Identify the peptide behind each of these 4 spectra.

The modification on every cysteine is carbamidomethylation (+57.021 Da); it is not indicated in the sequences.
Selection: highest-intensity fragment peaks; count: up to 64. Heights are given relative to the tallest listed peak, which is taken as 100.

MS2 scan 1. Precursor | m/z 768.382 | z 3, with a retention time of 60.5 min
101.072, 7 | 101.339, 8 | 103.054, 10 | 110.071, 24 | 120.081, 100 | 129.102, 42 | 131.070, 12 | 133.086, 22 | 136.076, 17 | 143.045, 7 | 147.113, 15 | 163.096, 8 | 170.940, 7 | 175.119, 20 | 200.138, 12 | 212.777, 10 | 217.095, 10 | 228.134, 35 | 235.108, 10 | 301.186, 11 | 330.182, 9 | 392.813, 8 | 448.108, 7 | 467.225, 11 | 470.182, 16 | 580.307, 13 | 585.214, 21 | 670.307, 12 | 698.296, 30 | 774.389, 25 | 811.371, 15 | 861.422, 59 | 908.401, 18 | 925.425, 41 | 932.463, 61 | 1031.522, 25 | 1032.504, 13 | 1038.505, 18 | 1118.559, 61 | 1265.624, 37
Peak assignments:
mz,ion
175.119,y1 +R
467.225,y3 +YE
580.307,y4 +L
774.389,y6 +GH
861.422,y7 +S
932.463,y8 +A
1031.522,y9 +V
1118.559,y10 +S
1265.624,y11 +F
470.182,b4
585.214,b5 +D
698.296,b6 +I
811.371,b7 +I
925.425,b8 +N
1038.505,b9 +I
908.401,b8-NH3
670.307,a6
200.138,internal IN-CO
217.095,internal FS-H2O
228.134,internal IN
235.108,internal FS
101.072,Q immonium
110.071,H immonium
120.081,F immonium
136.076,Y immonium
Suggested sequence: (pyro)-QDKDDIINIFSVASGHLYER, very high, 99%

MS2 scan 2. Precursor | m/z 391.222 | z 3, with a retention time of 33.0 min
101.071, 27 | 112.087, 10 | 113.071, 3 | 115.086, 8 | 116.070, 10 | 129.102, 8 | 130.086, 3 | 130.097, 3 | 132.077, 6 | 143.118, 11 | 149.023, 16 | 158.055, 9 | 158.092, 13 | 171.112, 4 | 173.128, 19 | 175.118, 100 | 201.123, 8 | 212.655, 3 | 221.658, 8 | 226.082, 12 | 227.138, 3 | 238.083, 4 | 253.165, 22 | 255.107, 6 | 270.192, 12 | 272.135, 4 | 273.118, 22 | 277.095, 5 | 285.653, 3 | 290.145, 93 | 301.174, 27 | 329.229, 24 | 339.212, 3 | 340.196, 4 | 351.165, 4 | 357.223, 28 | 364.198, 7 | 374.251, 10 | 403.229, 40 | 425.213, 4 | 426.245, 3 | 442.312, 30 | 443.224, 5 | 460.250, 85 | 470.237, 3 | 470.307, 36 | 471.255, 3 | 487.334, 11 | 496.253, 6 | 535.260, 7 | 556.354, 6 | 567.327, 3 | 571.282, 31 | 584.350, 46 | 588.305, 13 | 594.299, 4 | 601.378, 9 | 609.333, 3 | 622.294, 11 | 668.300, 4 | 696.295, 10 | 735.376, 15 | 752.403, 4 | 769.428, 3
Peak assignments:
mz,ion
175.118,y1 +R
290.145,y2 +D
403.229,y3 +L
460.250,y4 +G
588.305,y5 +Q
270.192,b2 +LR
357.223,b3 +S
470.307,b4 +I
584.350,b5 +N
769.428,b7 +QG
158.092,y1-NH3
272.135,y2-H2O
273.118,y2-NH3
443.224,y4-NH3
571.282,y5-NH3
285.653,y5-H2O²⁺
253.165,b2-NH3
339.212,b3-H2O
340.196,b3-NH3
567.327,b5-NH3
752.403,b7-NH3
329.229,a3
442.312,a4
556.354,a5
143.118,internal GL-CO
171.112,internal GL
173.128,internal SI-CO
201.123,internal SI
101.071,Q immonium
112.087,R-NH3 immonium
Suggested sequence: LRSINQGLDR, very high, 99%

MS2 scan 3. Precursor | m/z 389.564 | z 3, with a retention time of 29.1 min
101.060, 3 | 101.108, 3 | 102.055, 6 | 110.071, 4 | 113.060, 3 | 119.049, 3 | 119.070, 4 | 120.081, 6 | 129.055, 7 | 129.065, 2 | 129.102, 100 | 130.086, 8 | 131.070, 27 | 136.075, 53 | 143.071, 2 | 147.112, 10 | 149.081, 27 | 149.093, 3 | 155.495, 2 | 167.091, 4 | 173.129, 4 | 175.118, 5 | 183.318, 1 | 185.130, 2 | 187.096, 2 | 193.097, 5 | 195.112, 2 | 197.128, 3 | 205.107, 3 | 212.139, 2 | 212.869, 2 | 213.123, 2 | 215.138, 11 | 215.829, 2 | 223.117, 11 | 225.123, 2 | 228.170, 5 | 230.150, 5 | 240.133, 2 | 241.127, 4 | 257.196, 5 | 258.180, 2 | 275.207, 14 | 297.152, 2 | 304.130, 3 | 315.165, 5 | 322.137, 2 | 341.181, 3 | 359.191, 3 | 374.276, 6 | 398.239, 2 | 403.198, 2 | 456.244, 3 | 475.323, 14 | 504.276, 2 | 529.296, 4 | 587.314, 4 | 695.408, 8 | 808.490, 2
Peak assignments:
mz,ion
147.112,y1 +K
275.207,y2 +K
374.276,y3 +V
475.323,y4 +T
695.408,y6 +GY
808.490,y7 +L
230.150,b2 +TK
359.191,b3 +E
529.296,b5 +LG
129.102,y1-H2O
130.086,y1-NH3
257.196,y2-H2O
258.180,y2-NH3
212.139,b2-H2O
213.123,b2-NH3
341.181,b3-H2O
304.130,internal GYT-H2O
322.137,internal GYT
101.108,K immonium
102.055,E immonium
136.075,Y immonium
Suggested sequence: TKELGYTVKK, very high, 99%

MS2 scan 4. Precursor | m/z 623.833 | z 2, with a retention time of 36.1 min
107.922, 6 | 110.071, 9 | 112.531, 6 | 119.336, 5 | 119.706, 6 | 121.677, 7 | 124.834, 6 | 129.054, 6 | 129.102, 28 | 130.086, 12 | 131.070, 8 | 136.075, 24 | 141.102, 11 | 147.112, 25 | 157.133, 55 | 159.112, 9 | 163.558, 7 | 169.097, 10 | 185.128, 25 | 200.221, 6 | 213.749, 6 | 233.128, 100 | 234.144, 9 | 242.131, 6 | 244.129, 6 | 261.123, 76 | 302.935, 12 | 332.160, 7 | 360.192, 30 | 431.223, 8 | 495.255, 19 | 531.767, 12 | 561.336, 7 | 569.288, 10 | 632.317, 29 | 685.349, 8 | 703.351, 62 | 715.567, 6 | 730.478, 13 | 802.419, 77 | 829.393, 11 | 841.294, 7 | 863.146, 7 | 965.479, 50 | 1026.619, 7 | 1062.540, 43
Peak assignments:
mz,ion
147.112,y1 +K
234.144,y2 +S
495.255,y4 +NF
632.317,y5 +H
703.351,y6 +A
802.419,y7 +V
965.479,y8 +Y
1062.540,y9 +P
531.767,y9²⁺
185.128,b2 +IA
129.102,y1-H2O
130.086,y1-NH3
157.133,a2
141.102,internal AP-CO
169.097,internal AP
233.128,internal PY-CO
261.123,internal PY
332.160,internal APY
360.192,internal PYV
110.071,H immonium
136.075,Y immonium
Suggested sequence: IAPYVAHNFSK, very high, 99%

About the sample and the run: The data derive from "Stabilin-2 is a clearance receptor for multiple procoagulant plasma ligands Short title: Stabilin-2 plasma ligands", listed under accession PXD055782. Biological source: Homo sapiens. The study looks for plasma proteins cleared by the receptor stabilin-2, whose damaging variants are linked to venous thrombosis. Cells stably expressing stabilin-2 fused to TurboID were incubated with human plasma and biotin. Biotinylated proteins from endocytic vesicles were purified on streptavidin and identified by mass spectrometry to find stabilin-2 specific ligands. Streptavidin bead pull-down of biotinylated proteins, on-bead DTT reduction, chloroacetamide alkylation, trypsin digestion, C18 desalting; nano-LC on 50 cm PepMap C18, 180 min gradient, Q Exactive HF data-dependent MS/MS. Digested with trypsin. Fragmentation technique: HCD.